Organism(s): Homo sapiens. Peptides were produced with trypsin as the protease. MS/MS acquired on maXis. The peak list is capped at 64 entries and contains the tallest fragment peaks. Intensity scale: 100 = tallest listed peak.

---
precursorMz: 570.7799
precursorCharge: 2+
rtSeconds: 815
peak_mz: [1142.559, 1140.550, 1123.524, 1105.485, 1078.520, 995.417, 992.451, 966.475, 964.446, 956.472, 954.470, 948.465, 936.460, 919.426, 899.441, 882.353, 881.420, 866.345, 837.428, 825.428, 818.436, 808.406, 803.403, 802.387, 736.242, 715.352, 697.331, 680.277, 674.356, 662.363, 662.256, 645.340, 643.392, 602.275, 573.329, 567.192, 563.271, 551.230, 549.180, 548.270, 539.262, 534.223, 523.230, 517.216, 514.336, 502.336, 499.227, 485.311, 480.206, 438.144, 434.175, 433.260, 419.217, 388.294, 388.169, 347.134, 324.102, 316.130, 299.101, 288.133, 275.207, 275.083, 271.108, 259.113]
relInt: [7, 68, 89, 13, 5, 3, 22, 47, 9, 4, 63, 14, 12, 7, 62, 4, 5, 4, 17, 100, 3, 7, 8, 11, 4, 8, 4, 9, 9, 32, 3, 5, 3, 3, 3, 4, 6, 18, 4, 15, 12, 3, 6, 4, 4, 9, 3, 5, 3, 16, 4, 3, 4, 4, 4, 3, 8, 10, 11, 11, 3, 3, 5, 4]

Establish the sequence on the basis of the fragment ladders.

Precursor m/z 570.7799, charge 2+, neutral mass 1139.545 Da.

The y-ion series, read from the C-terminus, with a start of 19.018 (water plus a proton):
y2 275.207: +256.189 = tentatively K + K
y3 388.294: +113.087 = L/I
y4 502.336: +114.042 = N
y5 662.363: +160.027 = C(+57.02)
y6 825.428: +163.065 = Y
y7 954.470: +129.042 = E
How far from the last y ion to MH+? 186.08 = W

b ions: N-terminus first, starting mass one proton (1.007):
b2 316.130: +315.123 = tentatively E + W, order unknown
b? 866.345: +550.215 = an open gap
Going from the last b ion to the whole peptide (MH+ minus water): 256.20 = tentatively K + K

The steps fix WEYC(cam)NL[256.189 Da], where a mass stands for residues that they leave open. L = Leu or Ile.

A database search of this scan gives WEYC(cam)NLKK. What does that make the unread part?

- KK: calculated 256.190, observed 256.189
The peptide's calculated mass is 1139.543 Da.

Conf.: very strong
Assigned peaks:
275.207 y2
288.133 a2
316.130 b2
388.294 y3
438.144 YC(cam)N internal
485.311 y4-NH3
502.336 y4
551.230 YC(cam)NL internal
645.340 y5-NH3
662.363 y5
736.242 b5-NH3
808.406 y6-NH3
825.428 y6
866.345 b6
936.460 y7-H2O
954.470 y7
1140.550 precursor